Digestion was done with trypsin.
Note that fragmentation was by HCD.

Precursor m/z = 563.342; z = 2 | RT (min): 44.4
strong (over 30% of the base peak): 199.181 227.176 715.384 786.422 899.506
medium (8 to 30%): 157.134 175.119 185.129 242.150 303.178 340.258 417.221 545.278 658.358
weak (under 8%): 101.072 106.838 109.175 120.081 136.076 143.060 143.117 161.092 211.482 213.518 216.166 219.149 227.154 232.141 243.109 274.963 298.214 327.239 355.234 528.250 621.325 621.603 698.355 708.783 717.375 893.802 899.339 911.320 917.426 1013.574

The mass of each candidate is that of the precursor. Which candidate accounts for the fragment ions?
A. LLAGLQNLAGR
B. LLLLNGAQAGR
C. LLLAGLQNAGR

Best fit: C
Counting the matched b and y ions gives 8 for A, 7 for B and 11 for C.

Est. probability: 99%
Assigned peaks: b2 at 227.176 | a2 at 199.181 | y7 at 715.384 | y8 at 786.422 | y9 at 899.506 | y5 at 545.278 | y4 at 417.221 | int(LA-CO) at 157.134 | b3 at 340.258 | y3 at 303.178 | int(LQ) at 242.150 | y6 at 658.358 | int(LA) at 185.129 | y1 at 175.119 | int(LLAG) at 355.234 | y5-NH3 at 528.250 | int(LLA) at 298.214 | int(QN) at 243.109 | y2 at 232.141 | y7-NH3 at 698.355 | imm Q at 101.072